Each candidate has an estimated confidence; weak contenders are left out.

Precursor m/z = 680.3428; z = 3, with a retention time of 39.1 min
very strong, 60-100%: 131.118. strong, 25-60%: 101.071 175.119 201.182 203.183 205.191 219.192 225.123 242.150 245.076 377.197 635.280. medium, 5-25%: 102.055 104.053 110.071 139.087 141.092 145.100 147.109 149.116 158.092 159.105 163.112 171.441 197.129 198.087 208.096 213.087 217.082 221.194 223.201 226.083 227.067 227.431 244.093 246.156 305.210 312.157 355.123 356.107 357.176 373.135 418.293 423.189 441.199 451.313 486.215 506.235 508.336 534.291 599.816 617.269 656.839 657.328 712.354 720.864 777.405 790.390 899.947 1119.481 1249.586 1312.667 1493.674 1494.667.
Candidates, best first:
#1 LQDEIQNMK[+304.2054]EEMAR - almost certain
PTMs: an iTRAQ 8-plex tag on K9
Molecular formula: C77[13C]7H143N24[15N]O29S2
Precursor mass error: -3.2 ppm
Share of listed intensity explained: 38%
Backbone bonds with an ion: 12 of 13
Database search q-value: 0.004
Protein match: Vimentin (VIM, A0A8C2RW95)
Protein positions: 379-392
Organism: Capra hircus
Neutral mass: 2038.007 Da
Residues whose order the peaks leave open: L1-Q2
Explained peaks:
ion	m/z
immonium Q	101.071
immonium E	102.055
immonium M	104.053
y1-NH3	158.092
y1	175.119
b2-NH3	225.123
b2	242.150
y2	246.156
tag ion	305.210
internal QDE-H2O	355.123
b3	357.176
internal QDE	373.135
y3	377.197
b4	486.215
y4	506.235
y6++	534.291
y7++	599.816
y5-H2O	617.269
y5	635.280
y8++	656.839
y9-NH3++	712.354
y9++	720.864
y10++	777.405
y8	1312.667

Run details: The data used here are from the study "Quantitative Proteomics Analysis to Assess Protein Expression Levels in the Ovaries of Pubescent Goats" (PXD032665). Source species: Capra hircus. Experimental condition: strain: Anhui white goat; material: ovary; itraq mix: prepubertal and pubertal ovaries. Proteins were proteolysed with trypsin. What were the spectra measured on? Q Exactive HF.